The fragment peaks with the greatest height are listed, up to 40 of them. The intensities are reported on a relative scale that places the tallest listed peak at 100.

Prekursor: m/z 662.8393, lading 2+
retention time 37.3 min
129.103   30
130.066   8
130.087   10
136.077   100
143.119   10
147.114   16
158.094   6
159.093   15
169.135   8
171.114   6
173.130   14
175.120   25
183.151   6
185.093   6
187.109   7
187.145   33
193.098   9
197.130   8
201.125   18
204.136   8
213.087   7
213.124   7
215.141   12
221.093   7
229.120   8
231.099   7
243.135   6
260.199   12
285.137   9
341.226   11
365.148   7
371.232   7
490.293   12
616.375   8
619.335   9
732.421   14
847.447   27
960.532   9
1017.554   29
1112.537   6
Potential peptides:
- SGYGLDLETELK - 0.99
Modifications: none
Precursor mass error: +6.2 ppm
Explained intensity: 67%
Backbone bonds with an ion: 8 of 11
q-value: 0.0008
Protein: Probable imidazolonepropionase (AMDHD1, Q96NU7)
Position in protein: 157-168
Taxon: Homo sapiens
Neutral mass: 1323.664 Da
Order not fixed by the main ion series: S1-Y3, T9-E10
Assigned peaks: 129.103 = y1-H2O | 130.087 = y1-NH3 | 136.077 = Y immonium | 143.119 = internal GL-CO | 147.114 = y1 | 171.114 = internal GL | 193.098 = internal GY-CO | 201.125 = internal LD-CO | 213.087 = internal ET-H2O | 215.141 = internal LE-CO | 221.093 = internal GY | 229.120 = internal LD | 231.099 = internal ET | 243.135 = internal LE | 260.199 = y2 | 365.148 = b4 | 371.232 = y3-H2O | 490.293 = y4 | 619.335 = y5 | 732.421 = y6 | 847.447 = y7 | 960.532 = y8 | 1017.554 = y9

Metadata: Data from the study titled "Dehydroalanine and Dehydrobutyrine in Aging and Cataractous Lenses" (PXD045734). The sample originates from Homo sapiens. The sample: material: lens fiber cells; extract: urea-insoluble fraction. Enzyme used for proteolysis: trypsin. Spectra from Q Exactive, fragmentation method HCD.